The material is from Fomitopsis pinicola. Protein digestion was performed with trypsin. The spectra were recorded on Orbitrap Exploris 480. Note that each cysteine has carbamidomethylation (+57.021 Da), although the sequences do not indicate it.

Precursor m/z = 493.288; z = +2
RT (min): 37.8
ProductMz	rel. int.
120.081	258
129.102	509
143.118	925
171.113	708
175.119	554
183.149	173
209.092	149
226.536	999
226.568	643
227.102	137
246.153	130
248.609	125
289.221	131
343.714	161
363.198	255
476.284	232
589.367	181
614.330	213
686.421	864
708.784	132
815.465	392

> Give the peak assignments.
* 143.118 = a2
* 171.113 = b2
* 175.119 = y1
* 209.092 = EP-H2O internal
* 227.102 = EP internal
* 343.714 = y6(2+)
* 363.198 = y3
* 476.284 = y4
* 589.367 = y5
* 686.421 = y6
* 815.465 = y7

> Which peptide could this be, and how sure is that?
1) AVEPLLSTR (confident)